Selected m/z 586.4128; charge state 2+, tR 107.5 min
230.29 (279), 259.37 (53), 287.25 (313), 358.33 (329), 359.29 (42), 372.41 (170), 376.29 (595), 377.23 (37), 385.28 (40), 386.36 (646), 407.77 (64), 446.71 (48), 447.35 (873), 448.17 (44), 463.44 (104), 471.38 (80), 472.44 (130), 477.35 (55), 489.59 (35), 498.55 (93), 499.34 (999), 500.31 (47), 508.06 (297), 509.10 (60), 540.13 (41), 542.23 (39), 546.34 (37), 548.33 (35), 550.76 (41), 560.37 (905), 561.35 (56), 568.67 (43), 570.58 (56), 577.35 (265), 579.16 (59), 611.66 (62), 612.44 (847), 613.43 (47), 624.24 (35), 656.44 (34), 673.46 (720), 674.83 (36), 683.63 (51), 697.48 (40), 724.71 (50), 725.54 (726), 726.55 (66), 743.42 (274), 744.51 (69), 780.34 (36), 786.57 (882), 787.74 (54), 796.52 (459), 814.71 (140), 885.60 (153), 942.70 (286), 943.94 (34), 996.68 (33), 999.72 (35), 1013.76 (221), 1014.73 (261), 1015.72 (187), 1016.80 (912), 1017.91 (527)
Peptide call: [TMT6plex]-GVLLLAK[TMT6plex]
P(correct): 99%
Mods: a TMT 6/10/11-plex tag on the N-terminus and a TMT 6/10/11-plex tag on K7
Elemental formula: C50[13C]8H104N10[15N]2O12
Share of listed intensity explained: 65%
Bond coverage: 6 of 6
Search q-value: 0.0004
Organism: Paratrimastix pyriformis
Observed mass: 1170.811 Da
Residues the ladder does not order: none
Matched peaks: b3 = 499.34 | y3 = 560.37 | y5 = 786.57 | y2 = 447.35 | b4 = 612.44 | b5 = 725.54 | y4 = 673.46 | b2 = 386.36 | y1 = 376.29 | b6 = 796.52 | a2 or y1-H2O = 358.33 | b1 = 287.25 | precursor-H2O++ = 577.35 | y6 = 885.60 | a3 = 471.38 | b5 iso1 = 726.55 | y3 iso1 = 561.35 | y5 iso1 = 787.74 | b4 iso1 = 613.43 | b3 iso1 = 500.31 | y2 iso1 = 448.17 | a5 = 697.48 | y1 iso1 = 377.23 | y4-NH3 = 656.44

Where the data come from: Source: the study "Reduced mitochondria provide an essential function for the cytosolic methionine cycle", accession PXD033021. The sample material stems from Paratrimastix pyriformis. Recorded for this sample: material: cells; tmt channels: differential centrifugation subcellular fractions (LOPIT). Protein digestion was performed with trypsin. Spectra were recorded on Orbitrap Fusion using CID fragmentation. Fragment tolerance: 0.5 m/z.